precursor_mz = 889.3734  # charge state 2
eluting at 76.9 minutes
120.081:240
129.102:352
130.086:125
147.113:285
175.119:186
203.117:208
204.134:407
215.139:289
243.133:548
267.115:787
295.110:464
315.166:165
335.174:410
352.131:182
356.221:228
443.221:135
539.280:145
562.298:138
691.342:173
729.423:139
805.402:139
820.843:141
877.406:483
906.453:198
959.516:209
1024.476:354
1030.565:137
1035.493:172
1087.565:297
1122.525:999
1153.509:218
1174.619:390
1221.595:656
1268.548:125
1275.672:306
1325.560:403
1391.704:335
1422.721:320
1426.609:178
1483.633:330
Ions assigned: 147.113 y1 | 204.134 y2 | 335.174 y3 | 562.298 y5 | 691.342 y6 | 877.406 y8 | 1024.476 y9 | 1153.509 y10 | 1268.548 y11 | 1325.560 y12 | 1426.609 y13 | 1483.633 y14 | 295.110 b2 | 352.131 b3 | 129.102 y1-H2O | 130.086 y1-NH3 | 267.115 a2 | 120.081 F immonium
Matches:
#1 M[Oxidation]FGTGDEFGEENIMGK (confidence 0.99)
Modifications: oxidation on M1
Elemental formula: C75H112N18O28S2
Mass error: -0.7 ppm
Intensity explained: 47%
Bond coverage: 12 of 15
Taxon: Marchantia polymorpha
Residues the ladder does not order: M1-F2, G9-E10, N12-I13
Another precursor seems to contribute: EIIFTSGATEANNIAVK [z=2] - 243.133 b2 | 729.423 y7 | 959.516 y9 | 1087.565 y11 | 1422.721 y14

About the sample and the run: Derived from Marchantia polymorpha. Recorded for this sample: run type: fraction series; material: thallus with rhizoids; pooled conditions: Tak-1, Tak-2, Mpfer-1, Mpmri-1; extract: strong cation exchange fractionation; fraction: SCX fraction 5. Protein digestion was performed with trypsin. Instrument: Q Exactive Plus; fragmentation: HCD.